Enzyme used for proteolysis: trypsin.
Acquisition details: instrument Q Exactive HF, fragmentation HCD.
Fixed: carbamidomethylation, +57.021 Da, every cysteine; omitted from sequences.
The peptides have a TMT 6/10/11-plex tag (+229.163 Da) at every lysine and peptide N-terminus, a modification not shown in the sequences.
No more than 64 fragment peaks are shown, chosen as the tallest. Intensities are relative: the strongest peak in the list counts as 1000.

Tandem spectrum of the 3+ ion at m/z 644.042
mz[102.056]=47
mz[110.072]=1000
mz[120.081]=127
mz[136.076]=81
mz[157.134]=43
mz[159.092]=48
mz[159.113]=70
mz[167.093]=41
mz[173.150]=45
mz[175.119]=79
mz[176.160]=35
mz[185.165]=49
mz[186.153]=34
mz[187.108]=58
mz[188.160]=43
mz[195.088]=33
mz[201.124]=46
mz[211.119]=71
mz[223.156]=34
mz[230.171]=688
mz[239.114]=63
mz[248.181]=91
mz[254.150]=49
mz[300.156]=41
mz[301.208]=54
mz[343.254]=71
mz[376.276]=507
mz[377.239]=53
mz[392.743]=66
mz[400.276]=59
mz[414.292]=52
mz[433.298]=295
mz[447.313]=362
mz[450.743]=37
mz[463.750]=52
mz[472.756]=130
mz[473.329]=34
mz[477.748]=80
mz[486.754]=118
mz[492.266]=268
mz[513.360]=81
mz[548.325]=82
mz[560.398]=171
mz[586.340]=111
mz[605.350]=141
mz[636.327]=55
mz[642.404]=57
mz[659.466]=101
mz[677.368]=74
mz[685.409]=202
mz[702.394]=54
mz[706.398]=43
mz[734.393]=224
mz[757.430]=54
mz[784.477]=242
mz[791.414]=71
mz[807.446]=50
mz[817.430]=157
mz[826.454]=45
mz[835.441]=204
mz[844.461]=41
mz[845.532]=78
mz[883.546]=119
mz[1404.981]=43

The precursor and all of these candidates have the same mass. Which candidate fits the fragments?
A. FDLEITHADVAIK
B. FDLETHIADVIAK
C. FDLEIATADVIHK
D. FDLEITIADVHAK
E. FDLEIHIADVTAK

Select B (FDLETHIADVIAK). How many b and y ions match? 9 for A, 12 for B, 5 for C, 6 for D and 6 for E.

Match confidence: firm, 99%
Fragment assignments: 102.056 = imm(E); 110.072 = imm(H); 120.081 = imm(F); 211.119 = int. TH-CO; 230.171 = intact tag; 239.114 = int. TH; 300.156 = int. IAD; 376.276 = y1; 377.239 = b1; 447.313 = y2; 477.748 = b6-H2O++; 486.754 = b6++; 492.266 = b2; 560.398 = y3; 605.350 = b3; 636.327 = b9++; 659.466 = y4; 706.398 = a4; 734.393 = b4; 807.446 = a5; 817.430 = b5-H2O; 835.441 = b5; 845.532 = y6